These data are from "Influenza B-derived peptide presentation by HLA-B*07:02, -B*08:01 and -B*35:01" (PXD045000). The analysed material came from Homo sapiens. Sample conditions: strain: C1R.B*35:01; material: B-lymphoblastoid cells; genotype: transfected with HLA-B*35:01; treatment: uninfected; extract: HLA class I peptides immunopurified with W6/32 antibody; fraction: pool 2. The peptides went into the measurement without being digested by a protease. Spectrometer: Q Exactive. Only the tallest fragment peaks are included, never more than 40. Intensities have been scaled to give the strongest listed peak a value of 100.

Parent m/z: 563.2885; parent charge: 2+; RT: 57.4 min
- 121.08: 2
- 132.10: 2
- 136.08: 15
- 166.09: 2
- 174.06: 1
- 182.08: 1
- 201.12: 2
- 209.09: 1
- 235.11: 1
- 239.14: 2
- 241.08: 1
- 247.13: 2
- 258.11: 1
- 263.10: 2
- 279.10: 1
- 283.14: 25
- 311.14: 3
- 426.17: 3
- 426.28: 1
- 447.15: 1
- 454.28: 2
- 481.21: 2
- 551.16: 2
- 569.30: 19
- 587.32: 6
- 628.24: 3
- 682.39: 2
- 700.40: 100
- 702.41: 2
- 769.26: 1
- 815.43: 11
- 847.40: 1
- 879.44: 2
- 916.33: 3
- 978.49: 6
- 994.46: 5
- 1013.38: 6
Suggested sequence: FYDPRSLDI (0.99)
PTMs: none | Calculated mass: 1124.5502 Da | Share of listed intensity explained: 83% | Order not shown by the fragments: P4-L7
Fragment assignments:
* 132.10 = y1
* 136.08 = imm(Y)
* 201.12 = int(SL)
* 247.13 = y2
* 279.10 = int(YD)
* 283.14 = a2
* 311.14 = b2
* 426.17 = b3
* 454.28 = int(PRSL)
* 569.30 = int(PRSLD)
* 682.39 = y6-H2O
* 700.40 = y6
* 815.43 = y7
* 879.44 = b7
* 978.49 = y8
* 994.46 = b8